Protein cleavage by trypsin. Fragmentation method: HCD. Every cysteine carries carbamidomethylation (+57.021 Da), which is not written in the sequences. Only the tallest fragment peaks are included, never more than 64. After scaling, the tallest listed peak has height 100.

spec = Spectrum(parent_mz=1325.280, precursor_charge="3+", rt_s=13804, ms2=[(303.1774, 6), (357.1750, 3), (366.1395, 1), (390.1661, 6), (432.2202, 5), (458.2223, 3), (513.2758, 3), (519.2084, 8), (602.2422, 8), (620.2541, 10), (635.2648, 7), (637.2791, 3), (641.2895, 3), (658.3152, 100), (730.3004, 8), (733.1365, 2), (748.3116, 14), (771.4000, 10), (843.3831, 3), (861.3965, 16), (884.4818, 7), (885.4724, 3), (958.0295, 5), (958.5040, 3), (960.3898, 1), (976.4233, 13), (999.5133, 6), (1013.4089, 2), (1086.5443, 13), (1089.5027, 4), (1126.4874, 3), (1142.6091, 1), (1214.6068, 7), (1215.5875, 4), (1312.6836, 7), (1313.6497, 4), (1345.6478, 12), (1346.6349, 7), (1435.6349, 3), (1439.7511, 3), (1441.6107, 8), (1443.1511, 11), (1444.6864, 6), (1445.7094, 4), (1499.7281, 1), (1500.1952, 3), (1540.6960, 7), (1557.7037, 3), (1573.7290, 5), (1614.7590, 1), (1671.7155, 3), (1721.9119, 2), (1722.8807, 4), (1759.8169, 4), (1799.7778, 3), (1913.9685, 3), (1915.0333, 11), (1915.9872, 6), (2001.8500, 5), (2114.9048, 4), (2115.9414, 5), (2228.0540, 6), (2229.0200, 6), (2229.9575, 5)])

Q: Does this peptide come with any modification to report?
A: Yes (acetylation on the N-terminus).

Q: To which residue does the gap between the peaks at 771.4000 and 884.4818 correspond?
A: Measured gap 113.0818 versus residue mass 113.0841: a match to leucine or isoleucine (L/I).

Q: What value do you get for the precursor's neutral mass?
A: The neutral mass is 3972.818 Da, from (m/z − 1.00728) × 3.

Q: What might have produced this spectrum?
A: (ac)-AFEETQIDIPGGGSHGGSTMSLWEVMQSDLIPEEQR (confidence 0.99)

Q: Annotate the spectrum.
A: [(658.3152, "y5"), (861.3965, "b7"), (748.3116, "b6"), (1086.5443, "y9"), (976.4233, "b8"), (1345.6478, "y11"), (1443.1511, "y27²⁺"), (620.2541, "b5"), (771.4000, "y6"), (519.2084, "b4"), (730.3004, "b6-H2O"), (602.2422, "b5-H2O"), (884.4818, "y7"), (1214.6068, "y10"), (390.1661, "b3"), (999.5133, "y8"), (303.1774, "y2"), (1573.7290, "y13"), (432.2202, "y3"), (1759.8169, "y14"), (1089.5027, "b9"), (843.3831, "b7-H2O"), (641.2895, "y5-NH3"), (458.2223, "TQID internal"), (1435.6349, "b27-H2O²⁺"), (357.1750, "QID internal"), (1499.7281, "y28²⁺")]

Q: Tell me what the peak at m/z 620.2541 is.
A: m/z 620.2541 is b5: the first 5 residues (AFEET), charge 1+.

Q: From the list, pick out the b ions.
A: b3, b4, b5, b6, b7, b8 and b9.

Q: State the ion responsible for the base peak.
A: The signal at m/z 658.3152 corresponds to y5, namely the last 5 residues (PEEQR), charge 1+.

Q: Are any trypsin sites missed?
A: No site was missed.